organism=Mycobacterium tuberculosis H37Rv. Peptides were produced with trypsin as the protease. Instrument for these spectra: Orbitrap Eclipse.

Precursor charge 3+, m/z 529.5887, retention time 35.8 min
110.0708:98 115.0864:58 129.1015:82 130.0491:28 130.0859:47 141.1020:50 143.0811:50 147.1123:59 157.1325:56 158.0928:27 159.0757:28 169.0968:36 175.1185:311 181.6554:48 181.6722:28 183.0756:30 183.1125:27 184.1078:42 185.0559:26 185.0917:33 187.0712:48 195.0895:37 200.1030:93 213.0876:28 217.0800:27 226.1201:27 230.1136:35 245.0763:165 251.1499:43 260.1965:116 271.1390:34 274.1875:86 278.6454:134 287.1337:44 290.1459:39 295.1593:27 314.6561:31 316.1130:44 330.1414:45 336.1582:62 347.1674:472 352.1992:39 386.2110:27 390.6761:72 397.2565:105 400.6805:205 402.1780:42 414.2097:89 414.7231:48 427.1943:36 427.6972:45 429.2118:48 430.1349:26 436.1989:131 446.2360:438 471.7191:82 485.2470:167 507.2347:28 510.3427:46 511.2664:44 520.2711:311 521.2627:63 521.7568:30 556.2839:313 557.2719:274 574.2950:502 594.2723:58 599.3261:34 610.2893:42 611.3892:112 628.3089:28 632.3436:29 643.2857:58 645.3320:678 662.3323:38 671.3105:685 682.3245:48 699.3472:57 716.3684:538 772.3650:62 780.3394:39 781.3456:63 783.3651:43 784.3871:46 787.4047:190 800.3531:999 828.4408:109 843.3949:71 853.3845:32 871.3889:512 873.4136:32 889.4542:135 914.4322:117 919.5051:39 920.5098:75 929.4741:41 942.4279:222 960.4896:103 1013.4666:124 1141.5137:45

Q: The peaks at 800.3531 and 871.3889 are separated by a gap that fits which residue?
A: The peaks are 71.0358 apart, matching alanine (A) with residue mass 71.0371.

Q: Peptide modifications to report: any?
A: No, there is none to report.

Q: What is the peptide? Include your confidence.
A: RQEAADEAAAQVGDR (near certain)

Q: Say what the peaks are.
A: 115.0864 is int AA-CO, 143.0811 is int AA, 158.0928 is y1-NH3, 159.0757 is int AD-CO, 175.1185 is y1, 187.0712 is int AD, 200.1030 is int AQ, 217.0800 is int DE-CO, 245.0763 is int DE, 271.1390 is int AAQ, 278.6454 is b5++, 290.1459 is y2, 314.6561 is y6-NH3++, 316.1130 is int ADE, 330.1414 is y3-NH3, 336.1582 is b6++, 347.1674 is y3, 386.2110 is a3, 400.6805 is b7++, 414.2097 is b3, 427.1943 is b8-H2O++, 429.2118 is y4-NH3, 436.1989 is b8++, 446.2360 is y4, 471.7191 is b9++, 485.2470 is b4, 507.2347 is b10++, 556.2839 is b5, 557.2719 is y5-NH3, 574.2950 is y5, 628.3089 is y6-NH3, 643.2857 is y13-NH3++, 645.3320 is y6, 671.3105 is b6, 699.3472 is y7-NH3, 716.3684 is y7, 787.4047 is y8, 800.3531 is b7, 843.3949 is a8, 853.3845 is b8-H2O, 871.3889 is b8, 914.4322 is a9, 942.4279 is b9, 1013.4666 is b10, 1141.5137 is b11
Another precursor seems to contribute: QTGC[Carbamidomethyl]TIHLK [z=2] - 147.1123 is y1, 230.1136 is b2, 260.1965 is y2, 287.1337 is b3, 397.2565 is y3, 510.3427 is y4, 611.3892 is y5, 828.4408 is y7